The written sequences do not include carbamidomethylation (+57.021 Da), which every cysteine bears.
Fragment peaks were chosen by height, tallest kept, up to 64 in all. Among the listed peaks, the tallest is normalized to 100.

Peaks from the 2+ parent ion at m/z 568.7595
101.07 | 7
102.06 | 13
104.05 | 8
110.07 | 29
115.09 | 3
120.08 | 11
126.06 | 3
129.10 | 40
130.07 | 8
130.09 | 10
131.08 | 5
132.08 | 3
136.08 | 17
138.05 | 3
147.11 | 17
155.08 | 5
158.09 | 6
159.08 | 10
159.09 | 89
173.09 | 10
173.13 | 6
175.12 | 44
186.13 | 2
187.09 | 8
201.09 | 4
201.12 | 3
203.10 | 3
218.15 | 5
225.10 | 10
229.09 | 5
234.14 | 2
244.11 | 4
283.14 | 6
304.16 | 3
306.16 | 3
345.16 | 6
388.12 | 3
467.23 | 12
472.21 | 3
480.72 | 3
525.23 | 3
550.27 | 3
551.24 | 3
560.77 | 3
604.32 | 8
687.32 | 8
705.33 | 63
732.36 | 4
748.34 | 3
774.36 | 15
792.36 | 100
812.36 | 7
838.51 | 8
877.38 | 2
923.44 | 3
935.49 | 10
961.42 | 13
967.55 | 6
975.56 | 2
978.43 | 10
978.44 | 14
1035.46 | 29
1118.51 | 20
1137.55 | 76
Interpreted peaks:
* 175.12 = y1
* 304.16 = y2
* 467.23 = y3
* 705.33 = y5
* 792.36 = y6
* 978.44 = y7
* 1035.46 = y8
* 159.08 = b2
* 345.16 = b3
* 158.09 = y1-NH3
* 687.32 = y5-H2O
* 774.36 = y6-H2O
* 961.42 = y7-NH3
* 480.72 = y7-H2O++
* 131.08 = a2
* 225.10 = int(SH)
* 244.11 = int(GW)
* 102.06 = Imm-E
* 110.07 = Imm-H
* 136.08 = Imm-Y
* 159.09 = Imm-W
Best candidate: TGWSHTYER (confidence 0.99)
Elemental formula: C50H69N15O16; Precursor mass error: -0.2 ppm; Matched intensity: 58%; Cleavages seen: 7 of 8; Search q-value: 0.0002; Source protein: Intraflagellar transport protein 80 (Tb10.61.1560, Q388A9); Observed mass: 1135.504 Da; Order not shown by the fragments: H5-T6

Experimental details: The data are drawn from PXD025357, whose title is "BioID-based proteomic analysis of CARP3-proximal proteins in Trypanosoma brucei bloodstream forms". The sample material stems from Trypanosoma brucei. BioID streptavidin enrichment; short SDS-PAGE single band, reduction, alkylation, in-gel trypsin digest; nanoLC C18 108 min gradient on Q Exactive, positive mode, top-12 data-dependent HCD. Sample conditions: material: cells; time: bloodstream form. Proteolysis was carried out with trypsin. Measurements were performed with Q Exactive as the instrument. The peak lists were processed by MaxQuant, which moves fragments of known charge to their 1+ m/z.